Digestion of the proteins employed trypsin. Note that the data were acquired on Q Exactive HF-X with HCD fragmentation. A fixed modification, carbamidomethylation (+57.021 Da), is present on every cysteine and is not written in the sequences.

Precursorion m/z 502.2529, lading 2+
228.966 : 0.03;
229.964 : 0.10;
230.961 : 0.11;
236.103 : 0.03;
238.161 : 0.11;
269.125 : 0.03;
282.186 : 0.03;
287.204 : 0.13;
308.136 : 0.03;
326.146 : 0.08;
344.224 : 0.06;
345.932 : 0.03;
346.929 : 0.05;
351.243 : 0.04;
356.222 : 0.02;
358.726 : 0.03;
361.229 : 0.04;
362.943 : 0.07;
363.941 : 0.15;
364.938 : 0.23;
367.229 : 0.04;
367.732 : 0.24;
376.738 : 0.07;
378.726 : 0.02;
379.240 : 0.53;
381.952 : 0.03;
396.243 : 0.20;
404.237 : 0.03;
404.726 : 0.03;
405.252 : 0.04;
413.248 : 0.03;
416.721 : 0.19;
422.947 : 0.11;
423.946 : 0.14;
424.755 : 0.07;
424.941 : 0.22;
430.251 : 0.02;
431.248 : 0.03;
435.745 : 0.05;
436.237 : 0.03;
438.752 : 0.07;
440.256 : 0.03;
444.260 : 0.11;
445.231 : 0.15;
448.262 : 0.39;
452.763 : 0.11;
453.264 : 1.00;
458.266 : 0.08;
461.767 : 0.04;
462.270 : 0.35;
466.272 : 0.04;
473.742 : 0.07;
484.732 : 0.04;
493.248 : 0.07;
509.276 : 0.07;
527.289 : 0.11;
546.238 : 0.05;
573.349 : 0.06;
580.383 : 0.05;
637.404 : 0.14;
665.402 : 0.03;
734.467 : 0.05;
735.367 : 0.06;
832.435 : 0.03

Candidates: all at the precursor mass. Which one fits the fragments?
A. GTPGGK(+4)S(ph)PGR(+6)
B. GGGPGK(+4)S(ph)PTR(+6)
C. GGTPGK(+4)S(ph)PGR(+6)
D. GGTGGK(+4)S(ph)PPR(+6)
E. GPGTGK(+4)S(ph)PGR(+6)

Option B: GGGPGK(+4)S(ph)PTR(+6). How many b and y ions match? 2 for A, 10 for B, 3 for C, 3 for D and 2 for E.

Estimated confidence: firm, 99%
Matched peaks: 269.13 is b4, 282.19 is y2, 287.20 is int(PGK(+4)), 308.14 is b5-H2O, 326.15 is b5, 344.22 is int(GPGK(+4)), 361.23 is y3-H2O, 367.73 is y7-H3PO4^2, 379.24 is y3, 396.24 is y8-H3PO4^2, 416.72 is y7^2, 424.76 is y9-H3PO4^2, 440.26 is b6-H2O, 445.23 is y8^2, 448.26 is y4-H3PO4, 453.26 is parent-H3PO4^2, 458.27 is b6, 473.74 is y9^2, 493.25 is parent-H2O^2, 527.29 is b7-H3PO4, 546.24 is y4, 580.38 is y5-H3PO4, 637.40 is y6-H3PO4, 832.44 is y7